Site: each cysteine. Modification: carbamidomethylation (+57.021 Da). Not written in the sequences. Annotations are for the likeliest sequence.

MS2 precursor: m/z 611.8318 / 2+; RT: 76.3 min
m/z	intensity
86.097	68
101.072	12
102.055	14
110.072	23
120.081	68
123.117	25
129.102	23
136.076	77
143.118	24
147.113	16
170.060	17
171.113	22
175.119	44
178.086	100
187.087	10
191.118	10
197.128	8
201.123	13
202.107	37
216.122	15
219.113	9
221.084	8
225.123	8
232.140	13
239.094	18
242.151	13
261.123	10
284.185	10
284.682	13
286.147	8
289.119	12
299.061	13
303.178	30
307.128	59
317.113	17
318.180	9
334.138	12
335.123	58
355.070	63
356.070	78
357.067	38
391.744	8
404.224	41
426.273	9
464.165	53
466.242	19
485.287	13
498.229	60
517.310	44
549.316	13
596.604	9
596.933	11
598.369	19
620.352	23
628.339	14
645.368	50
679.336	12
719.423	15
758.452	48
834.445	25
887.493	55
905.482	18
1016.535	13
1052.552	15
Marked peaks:
175.119,y1
303.178,y2
549.316,y4
620.352,y5
719.423,y6
834.445,y7
905.482,y8
1052.552,y9
171.113,b2
318.180,b3
143.118,a2
101.072,Imm-Q
120.081,Imm-F
Suggested sequence: AVFADVAFVQR [99%]
Modifications: none | Molecular formula: C57H87N15O15 | Precursor mass error: -1.3 ppm | Cleavages seen: 8 of 10 | Source protein: Threonine synthase-like 2 (Thnsl2, Q80W22) | Location: 204-214 | Taxon: Mus musculus | Order taken from the database: A1-V2, F8-V9

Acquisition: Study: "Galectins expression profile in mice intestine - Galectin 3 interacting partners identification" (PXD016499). The sample analysed here came from Mus musculus. Recorded for this sample: strain: C57BL/6; material: jejunum enterocytes. The digestion used trypsin. Precursors were fragmented using HCD.